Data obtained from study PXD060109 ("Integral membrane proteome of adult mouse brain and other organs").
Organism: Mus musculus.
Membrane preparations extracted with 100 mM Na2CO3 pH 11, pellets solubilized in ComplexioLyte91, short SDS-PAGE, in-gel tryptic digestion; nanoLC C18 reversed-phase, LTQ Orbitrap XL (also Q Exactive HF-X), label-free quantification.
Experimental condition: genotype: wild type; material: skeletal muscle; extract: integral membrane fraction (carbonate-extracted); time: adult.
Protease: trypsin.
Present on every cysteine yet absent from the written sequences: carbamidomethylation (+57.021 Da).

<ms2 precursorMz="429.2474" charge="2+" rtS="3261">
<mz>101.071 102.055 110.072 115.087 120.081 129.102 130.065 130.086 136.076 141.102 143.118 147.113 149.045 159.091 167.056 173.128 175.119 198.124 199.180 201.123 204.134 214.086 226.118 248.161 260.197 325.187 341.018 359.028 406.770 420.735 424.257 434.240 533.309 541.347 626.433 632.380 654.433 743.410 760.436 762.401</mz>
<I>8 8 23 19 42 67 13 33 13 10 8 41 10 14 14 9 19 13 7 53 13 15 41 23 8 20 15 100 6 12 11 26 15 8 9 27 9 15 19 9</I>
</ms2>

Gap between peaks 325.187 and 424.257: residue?
Observed 99.070, residue mass 99.068, matched to valine (V).

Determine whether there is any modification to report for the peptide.
No, nothing to report.

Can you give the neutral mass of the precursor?
Neutral mass: 856.480 Da; formula: (m/z − 1.00728) × 2.

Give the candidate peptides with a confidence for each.
PQVVWTK
Chance of being right: 0.99

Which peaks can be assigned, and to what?
101.071 (imm(Q)); 129.102 (y1-H2O); 130.086 (y1-NH3); 147.113 (y1); 159.091 (imm(W)); 198.124 (a2); 226.118 (b2); 248.161 (y2); 325.187 (b3); 420.735 (parent-NH3²⁺); 424.257 (b4); 434.240 (y3); 533.309 (y4); 632.380 (y5); 743.410 (y6-NH3); 760.436 (y6)

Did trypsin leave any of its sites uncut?
There are none.

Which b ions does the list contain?
b2, b3 and b4.